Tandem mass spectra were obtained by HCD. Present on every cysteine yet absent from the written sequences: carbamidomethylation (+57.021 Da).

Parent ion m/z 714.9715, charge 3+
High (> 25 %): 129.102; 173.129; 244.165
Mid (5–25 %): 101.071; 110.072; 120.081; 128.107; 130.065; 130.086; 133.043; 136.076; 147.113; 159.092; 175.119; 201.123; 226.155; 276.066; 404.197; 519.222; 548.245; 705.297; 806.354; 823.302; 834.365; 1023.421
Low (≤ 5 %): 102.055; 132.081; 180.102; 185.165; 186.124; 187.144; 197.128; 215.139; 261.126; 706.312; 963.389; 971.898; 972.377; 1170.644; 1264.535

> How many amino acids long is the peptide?
The peptide is 16 residues long.

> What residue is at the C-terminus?
It is lysine (K).

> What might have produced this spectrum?
1. SICDFREDWQTWDCPK (confidence 99%)

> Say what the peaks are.
173.129: a2
129.102: y1-18
244.165: y2
159.092: imm. W
120.081: imm. F
404.197: y3
133.043: imm. C(cam)
147.113: y1
201.123: b2
806.354: y6
705.297: y5
226.155: y2-18
130.086: y1-17
519.222: y4
548.245: int DFRE
1023.421: b8
101.071: imm. Q
834.365: y12^2
276.066: int CD
102.055: imm. E
971.898: y14^2
963.389: y14-17^2

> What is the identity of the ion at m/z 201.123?
m/z 201.123 corresponds to b2, i.e. the first 2 residues (SI), charge 1+.

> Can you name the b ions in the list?
b2 and b8.

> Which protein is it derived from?
Prolyl endopeptidase FAP (FAP, Q12884), residues 319 to 334.

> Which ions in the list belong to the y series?
y1, y2, y3, y4, y5, y6, y12 and y14.